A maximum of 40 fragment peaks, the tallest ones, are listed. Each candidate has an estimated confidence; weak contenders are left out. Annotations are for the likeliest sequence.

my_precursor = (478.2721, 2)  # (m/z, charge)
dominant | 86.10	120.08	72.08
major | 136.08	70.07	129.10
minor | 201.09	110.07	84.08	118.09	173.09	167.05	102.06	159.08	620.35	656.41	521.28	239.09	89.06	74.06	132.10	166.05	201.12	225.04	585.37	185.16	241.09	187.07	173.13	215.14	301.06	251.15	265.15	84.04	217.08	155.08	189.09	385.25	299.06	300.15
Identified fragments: y1 +V 118.09 | y2 +F 265.15 | b2 +HL 251.15 | b5 +QAA 521.28 | b6 +V 620.35 | V immonium 72.08 | Q-NH3 immonium 84.04 | L/I immonium 86.10 | H immonium 110.07 | F immonium 120.08
Assignment: HLQAAVAFV
Estimated probability: 99%
Mods: none
Formula: C45H70N12O11
Calculated monoisotopic mass: 954.5287 Da
Error: +1.0 ppm
Share of listed intensity explained: 49%
Bonds covered: 5 of 8
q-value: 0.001
From protein: U3 small nucleolar ribonucleoprotein protein IMP3 (IMP3, Q9NV31)
Stretches of unproven order: H1-L2, Q3-A5

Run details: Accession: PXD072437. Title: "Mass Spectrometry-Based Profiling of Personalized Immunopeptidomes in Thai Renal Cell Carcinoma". The sample comes from Homo sapiens. The sample: material: kidney tumour tissue; clinical group: renal cell carcinoma; extract: HLA class I immunopeptides (W6/32 immunoprecipitation); fraction: 4. Digestion protocol: none (no protease). Acquisition was done on Q Exactive HF.